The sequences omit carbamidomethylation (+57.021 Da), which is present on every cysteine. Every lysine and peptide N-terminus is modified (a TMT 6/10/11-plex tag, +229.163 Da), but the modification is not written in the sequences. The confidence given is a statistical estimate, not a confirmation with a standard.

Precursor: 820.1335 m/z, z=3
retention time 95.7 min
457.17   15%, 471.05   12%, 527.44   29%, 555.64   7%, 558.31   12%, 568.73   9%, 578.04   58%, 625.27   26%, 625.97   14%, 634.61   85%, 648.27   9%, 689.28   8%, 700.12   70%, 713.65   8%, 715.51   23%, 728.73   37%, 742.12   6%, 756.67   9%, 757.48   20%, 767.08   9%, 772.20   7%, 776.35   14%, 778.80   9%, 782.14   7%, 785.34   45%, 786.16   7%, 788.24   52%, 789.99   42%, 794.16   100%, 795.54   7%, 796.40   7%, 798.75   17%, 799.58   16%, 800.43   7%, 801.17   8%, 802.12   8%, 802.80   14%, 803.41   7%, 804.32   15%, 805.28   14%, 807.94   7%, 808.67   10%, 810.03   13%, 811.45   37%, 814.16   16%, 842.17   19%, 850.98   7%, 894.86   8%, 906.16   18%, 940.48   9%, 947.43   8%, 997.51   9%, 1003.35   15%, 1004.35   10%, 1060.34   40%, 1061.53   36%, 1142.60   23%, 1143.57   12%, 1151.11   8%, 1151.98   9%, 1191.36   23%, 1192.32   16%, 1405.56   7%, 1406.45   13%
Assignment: KQPGAITLMGGGIQSLSADR 0.99
Calculated mass: 2457.3779 Da | Share of listed intensity explained: 47% | Bonds covered: 12 of 19 | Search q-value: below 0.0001 | Protein's organism: Mus musculus
Assigned peaks:
m/z 648.27: y6
m/z 1003.35: y10
m/z 1060.34: y11 +G
m/z 1191.36: y12 +M
m/z 1405.56: y14 +TL
m/z 715.51: b2 +KQ
m/z 940.48: b5 +PGA
m/z 471.05: b5^2+
m/z 527.44: b6^2+ +I
m/z 578.04: b7^2+ +T
m/z 634.61: b8^2+ +L
m/z 700.12: b9^2+ +M
m/z 728.73: b10^2+ +G
m/z 756.67: b11^2+ +G
m/z 785.34: b12^2+ +G
m/z 842.17: b13^2+ +I
m/z 906.16: b14^2+ +Q
m/z 1142.60: b19^2+
m/z 776.35: y7 or b12-18^2+
m/z 814.16: parent-18^3+
m/z 1004.35: y10 isotope
m/z 1192.32: y12 isotope

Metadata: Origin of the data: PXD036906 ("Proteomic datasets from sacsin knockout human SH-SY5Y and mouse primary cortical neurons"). Sample source (organism): Mus musculus. The protease used was trypsin. Fragmentation method: CID. Fragment m/z values are accurate only to about 0.5.